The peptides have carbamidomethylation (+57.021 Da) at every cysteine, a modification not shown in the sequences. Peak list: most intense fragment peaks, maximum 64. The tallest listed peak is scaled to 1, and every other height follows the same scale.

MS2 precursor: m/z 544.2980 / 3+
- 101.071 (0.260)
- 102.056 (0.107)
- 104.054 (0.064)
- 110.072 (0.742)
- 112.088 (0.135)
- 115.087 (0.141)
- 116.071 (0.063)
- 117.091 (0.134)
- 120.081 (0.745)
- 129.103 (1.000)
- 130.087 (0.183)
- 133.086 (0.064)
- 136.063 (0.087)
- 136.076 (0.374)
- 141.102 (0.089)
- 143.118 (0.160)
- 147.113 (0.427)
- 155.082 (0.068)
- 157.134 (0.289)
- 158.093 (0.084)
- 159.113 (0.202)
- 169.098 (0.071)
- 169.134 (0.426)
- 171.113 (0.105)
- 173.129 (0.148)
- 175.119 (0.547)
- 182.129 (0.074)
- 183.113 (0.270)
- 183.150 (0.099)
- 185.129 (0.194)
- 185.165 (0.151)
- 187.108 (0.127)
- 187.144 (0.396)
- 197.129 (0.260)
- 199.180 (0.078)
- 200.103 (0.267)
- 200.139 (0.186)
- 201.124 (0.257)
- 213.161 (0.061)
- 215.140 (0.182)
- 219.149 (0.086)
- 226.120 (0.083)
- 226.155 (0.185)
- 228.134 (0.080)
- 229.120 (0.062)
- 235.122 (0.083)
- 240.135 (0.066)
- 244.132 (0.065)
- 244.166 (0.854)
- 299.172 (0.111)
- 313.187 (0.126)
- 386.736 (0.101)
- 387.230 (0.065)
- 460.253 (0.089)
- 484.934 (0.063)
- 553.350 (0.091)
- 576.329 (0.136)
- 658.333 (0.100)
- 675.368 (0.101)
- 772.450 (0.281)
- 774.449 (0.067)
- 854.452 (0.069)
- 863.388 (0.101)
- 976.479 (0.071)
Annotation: 147.113 y1 | 244.166 y2 | 185.129 b2 | 313.187 b3 | 129.103 y1-H2O | 130.087 y1-NH3 | 226.155 y2-H2O | 157.134 a2 | 299.172 AQV internal | 101.071 imm Q | 120.081 imm F
Candidates, best first:
  IAQVLSGFDKVNDPK [90%]
Chemical formula: C73H119N19O23
Calculated monoisotopic mass: 1629.8726 Da
Share of listed intensity explained: 35%
Cleavages seen: 4 of 14
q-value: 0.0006
From protein: Acyl carrier protein, mitochondrial (nuo-12, P11943)
Organism: Neurospora crassa
Measured neutral mass: 1629.872 Da

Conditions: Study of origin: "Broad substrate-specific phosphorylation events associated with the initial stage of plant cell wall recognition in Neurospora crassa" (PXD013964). The sample was prepared from Neurospora crassa. Peptides were produced with trypsin as the protease. Run on Q Exactive.